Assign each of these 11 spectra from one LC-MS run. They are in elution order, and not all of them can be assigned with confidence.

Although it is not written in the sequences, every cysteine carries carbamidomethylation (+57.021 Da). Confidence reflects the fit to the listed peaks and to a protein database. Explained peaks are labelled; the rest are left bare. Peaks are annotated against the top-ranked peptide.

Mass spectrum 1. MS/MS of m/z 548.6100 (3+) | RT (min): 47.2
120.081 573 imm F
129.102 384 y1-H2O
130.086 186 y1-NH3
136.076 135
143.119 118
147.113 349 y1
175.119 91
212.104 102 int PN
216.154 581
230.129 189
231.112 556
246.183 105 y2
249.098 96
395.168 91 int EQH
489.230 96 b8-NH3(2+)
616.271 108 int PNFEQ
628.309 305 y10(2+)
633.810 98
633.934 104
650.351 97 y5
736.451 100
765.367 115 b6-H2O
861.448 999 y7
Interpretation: QFLEQHPNFEQVK (prob. 0.90)
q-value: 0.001

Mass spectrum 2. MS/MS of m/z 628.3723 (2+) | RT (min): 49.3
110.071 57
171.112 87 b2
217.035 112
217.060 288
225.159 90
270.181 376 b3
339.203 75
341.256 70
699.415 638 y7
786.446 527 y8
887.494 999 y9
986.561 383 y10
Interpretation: IGVVTSPSGAVIR (prob. 0.90)
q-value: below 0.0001

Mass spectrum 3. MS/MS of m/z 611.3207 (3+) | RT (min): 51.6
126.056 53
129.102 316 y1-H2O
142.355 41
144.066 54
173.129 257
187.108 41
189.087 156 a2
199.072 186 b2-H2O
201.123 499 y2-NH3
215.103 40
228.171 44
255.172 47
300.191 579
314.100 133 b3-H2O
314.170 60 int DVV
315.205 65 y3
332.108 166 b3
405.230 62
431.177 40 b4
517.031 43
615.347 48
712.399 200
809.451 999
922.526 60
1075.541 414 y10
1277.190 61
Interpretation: DTDVVVKPVDSSQFPAK (prob. 0.90)
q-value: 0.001

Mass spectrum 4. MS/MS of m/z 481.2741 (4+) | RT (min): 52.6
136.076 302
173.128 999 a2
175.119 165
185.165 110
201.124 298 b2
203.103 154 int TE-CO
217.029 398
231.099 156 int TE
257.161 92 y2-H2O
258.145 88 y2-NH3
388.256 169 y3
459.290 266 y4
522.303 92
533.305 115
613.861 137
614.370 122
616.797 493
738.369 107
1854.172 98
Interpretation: SLTEIKEHLINGQALQK (prob. 0.60); anything else (prob. 0.40)

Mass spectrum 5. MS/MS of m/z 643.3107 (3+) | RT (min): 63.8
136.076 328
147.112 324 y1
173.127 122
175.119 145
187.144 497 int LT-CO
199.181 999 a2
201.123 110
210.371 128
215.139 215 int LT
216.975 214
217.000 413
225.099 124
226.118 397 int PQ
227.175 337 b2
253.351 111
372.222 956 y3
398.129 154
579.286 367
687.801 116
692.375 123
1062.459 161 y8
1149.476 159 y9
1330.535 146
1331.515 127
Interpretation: LLTINSHSWMEEDPQK (prob. 0.90)
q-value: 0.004

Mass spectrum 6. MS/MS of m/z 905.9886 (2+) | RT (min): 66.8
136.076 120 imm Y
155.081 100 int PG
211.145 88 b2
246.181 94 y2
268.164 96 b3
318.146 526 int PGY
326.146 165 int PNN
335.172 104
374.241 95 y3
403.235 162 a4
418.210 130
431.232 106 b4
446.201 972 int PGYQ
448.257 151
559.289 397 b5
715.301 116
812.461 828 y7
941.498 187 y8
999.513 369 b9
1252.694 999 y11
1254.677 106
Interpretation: IPGYQPTIEPNNLQVK (prob. 0.99)
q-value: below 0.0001

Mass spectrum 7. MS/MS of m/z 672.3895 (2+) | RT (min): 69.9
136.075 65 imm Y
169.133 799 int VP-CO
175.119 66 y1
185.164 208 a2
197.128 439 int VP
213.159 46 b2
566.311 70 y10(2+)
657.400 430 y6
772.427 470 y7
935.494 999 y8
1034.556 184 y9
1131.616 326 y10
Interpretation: IVPVYDGAQILR (prob. 0.99)
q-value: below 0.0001

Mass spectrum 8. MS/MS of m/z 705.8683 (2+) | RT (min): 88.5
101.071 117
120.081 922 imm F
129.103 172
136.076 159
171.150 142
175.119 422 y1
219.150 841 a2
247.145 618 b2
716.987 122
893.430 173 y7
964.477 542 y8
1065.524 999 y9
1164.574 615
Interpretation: FVVTAEEFAELR (prob. 0.90)
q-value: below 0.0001

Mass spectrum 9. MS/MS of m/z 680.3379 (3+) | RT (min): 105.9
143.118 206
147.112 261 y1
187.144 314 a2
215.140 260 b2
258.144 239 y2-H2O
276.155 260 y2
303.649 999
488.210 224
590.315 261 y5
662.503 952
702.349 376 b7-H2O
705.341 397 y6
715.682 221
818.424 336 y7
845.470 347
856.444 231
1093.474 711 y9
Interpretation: TITM[Oxidation]GISLLDCIDSNIEK (prob. 0.90)
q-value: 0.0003

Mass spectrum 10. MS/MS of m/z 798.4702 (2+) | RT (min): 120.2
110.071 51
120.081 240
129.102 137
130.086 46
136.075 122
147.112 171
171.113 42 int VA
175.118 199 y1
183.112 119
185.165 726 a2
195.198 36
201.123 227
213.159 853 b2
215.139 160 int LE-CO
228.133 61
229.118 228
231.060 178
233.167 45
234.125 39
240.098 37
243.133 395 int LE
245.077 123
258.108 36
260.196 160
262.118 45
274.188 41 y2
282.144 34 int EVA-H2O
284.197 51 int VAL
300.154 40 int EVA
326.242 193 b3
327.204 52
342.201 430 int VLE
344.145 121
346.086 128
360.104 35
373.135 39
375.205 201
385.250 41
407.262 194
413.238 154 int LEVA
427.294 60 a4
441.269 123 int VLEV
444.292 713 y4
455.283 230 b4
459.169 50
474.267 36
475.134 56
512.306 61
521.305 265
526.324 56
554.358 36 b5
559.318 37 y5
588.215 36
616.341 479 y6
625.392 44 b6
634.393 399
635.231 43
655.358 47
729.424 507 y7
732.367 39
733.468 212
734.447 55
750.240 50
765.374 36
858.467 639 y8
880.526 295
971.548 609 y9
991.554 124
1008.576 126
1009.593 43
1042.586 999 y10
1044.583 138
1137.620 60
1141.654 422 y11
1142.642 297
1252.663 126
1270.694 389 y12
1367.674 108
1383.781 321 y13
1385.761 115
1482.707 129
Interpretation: IVLEVALELGDGLVR (prob. 0.99)
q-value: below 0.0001
Further peaks fit a co-eluting peptide: IDDDEQFVLNFLK, 2+, precursor 798.40. Ions: 147.112 y1 | 229.118 b2 | 260.196 y2 | 344.145 b3 | 407.262 y3 | 459.169 b4 | 521.305 y4 | 588.215 b5 | 634.393 y5 | 880.526 y7 | 1137.620 y9 | 1367.674 y11 | 1482.707 y12

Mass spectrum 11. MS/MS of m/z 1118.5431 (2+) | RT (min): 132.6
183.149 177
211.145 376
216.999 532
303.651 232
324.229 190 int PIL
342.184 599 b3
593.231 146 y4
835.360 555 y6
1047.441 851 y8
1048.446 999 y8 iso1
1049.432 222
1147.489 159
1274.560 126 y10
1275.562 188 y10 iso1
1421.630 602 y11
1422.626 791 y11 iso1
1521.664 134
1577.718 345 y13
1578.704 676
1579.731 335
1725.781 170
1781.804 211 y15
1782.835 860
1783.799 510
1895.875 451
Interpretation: MPILGFGVFQVPDLEECER (prob. 0.90)
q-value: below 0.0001

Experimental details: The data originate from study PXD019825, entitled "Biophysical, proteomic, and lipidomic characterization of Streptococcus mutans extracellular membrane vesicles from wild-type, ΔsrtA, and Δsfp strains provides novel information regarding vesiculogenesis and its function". Sample source (organism): Streptococcus mutans serotype C. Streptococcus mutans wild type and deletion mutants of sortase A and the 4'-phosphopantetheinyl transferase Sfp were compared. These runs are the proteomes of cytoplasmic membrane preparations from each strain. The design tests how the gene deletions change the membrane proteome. Sample details: material: cytoplasmic membrane; medium: Terleckyj defined medium; genotype: sfp deletion. Proteins were digested with trypsin. Acquisition instrument: Q Exactive HF.